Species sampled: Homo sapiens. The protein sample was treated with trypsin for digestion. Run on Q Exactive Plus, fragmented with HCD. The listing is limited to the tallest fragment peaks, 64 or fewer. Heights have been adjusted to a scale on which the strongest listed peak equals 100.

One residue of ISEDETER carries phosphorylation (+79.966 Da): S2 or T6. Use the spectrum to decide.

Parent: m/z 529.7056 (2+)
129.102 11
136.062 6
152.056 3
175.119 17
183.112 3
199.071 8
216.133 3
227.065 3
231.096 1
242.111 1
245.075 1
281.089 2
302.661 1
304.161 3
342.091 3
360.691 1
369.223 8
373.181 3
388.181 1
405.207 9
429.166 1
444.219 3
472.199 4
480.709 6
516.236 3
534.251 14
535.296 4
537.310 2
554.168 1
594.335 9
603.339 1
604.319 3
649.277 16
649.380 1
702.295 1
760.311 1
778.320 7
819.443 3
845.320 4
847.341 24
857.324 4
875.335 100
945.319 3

The site is S2, and the peptide is written IS[+79.9663]EDETER. What is seen for y3+ at 405.207, y4+ at 534.251 and y5+ at 649.277 fits S2 and does not fit T6.

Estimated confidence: firm, 99%
Ions assigned:
* 175.119 = y1+
* 183.112 = b2-H3PO4+
* 281.089 = b2+
* 304.161 = y2+
* 388.181 = y3-NH3+
* 405.207 = y3+
* 516.236 = y4-H2O+
* 534.251 = y4+
* 649.277 = y5+
* 760.311 = y6-H2O+
* 778.320 = y6+
* 847.341 = y7-H3PO4+
* 945.319 = y7+